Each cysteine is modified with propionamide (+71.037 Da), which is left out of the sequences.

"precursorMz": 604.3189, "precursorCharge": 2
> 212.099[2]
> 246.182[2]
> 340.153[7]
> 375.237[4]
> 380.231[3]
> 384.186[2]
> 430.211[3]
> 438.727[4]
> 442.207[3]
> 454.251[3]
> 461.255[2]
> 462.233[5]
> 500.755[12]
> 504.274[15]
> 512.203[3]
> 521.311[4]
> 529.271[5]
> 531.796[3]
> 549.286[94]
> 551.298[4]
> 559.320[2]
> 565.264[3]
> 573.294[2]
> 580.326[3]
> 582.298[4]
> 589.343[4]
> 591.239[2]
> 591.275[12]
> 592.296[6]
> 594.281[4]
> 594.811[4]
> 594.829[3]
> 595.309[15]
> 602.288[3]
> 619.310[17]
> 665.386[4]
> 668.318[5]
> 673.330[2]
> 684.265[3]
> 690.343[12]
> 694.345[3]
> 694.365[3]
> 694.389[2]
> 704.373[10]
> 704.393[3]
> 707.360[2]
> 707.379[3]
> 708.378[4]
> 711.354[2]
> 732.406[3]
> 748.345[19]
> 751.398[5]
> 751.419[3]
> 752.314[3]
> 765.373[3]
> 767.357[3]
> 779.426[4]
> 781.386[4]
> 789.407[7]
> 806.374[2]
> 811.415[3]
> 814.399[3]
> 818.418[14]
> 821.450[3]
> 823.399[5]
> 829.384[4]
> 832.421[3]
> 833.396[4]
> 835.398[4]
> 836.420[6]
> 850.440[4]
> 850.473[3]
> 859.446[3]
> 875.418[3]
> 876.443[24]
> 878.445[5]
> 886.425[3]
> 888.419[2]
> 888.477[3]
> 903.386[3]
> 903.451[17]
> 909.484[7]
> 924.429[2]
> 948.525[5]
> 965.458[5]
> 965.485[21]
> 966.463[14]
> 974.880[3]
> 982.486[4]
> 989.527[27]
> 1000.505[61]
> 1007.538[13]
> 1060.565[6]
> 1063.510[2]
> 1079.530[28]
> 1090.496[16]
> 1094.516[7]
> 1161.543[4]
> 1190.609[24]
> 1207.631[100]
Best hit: FALKEEDISR 95%
Modifications: none
Precursor error: -1.0 ppm
Bond coverage: 6 of 9
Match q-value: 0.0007
Protein's organism: Homo sapiens
Precursor neutral mass: 1206.623 Da
Residues whose order the peaks leave open: E6-D7, I8-R10
Marked peaks: 375.237 -> y3, 430.211 -> y7-NH3^2, 438.727 -> y7^2, 589.343 -> b5, 595.309 -> p-H2O^2, 602.288 -> y5-NH3, 619.310 -> y5, 748.345 -> y6, 833.396 -> b7, 876.443 -> y7, 989.527 -> y8, 1060.565 -> y9, 1207.631 -> p

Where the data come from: The biological source of the sample is Homo sapiens. Sample conditions: material: cerebral cortex; clinical group: chronic traumatic encephalopathy; extract: sarkosyl-insoluble fraction. The proteins were cleaved with trypsin. MS/MS acquired on timsTOF Pro.